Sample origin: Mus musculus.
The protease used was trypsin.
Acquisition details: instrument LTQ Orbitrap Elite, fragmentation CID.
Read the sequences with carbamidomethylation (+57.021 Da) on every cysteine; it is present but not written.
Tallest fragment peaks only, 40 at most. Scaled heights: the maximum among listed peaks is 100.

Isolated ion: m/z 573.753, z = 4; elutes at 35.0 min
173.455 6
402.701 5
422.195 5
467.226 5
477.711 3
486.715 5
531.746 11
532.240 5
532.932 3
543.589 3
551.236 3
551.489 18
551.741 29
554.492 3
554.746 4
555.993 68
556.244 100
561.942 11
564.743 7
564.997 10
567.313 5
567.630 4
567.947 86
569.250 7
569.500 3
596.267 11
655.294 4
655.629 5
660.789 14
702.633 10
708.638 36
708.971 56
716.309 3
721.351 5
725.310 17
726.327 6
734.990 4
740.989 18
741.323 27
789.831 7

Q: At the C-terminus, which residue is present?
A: R, arginine.

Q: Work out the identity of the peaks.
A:
- 402.701: y6(2+)
- 467.226: y7(2+)
- 531.746: y8(2+)
- 596.267: y9(2+)
- 660.789: y10(2+)
- 725.310: y11(2+)
- 789.831: y12(2+)
- 655.294: y16(3+)
- 708.638: y17(3+)
- 740.989: y18(3+)
- 555.993: y18(4+)
- 422.195: b8(2+)
- 486.715: b9(2+)
- 551.236: b10(2+)
- 716.309: y11-H2O(2+)
- 477.711: b9-H2O(2+)
- 569.250: p-H2O(4+)
- 569.500: p-NH3(4+)
- 556.244: y18(4+)+i
- 655.629: y16(3+)+i
- 708.971: y17(3+)+i
- 741.323: y18(3+)+i

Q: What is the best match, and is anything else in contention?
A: APCRAGTEEEEEEEEQSRR
Estimated probability: 0.99
Could also be: none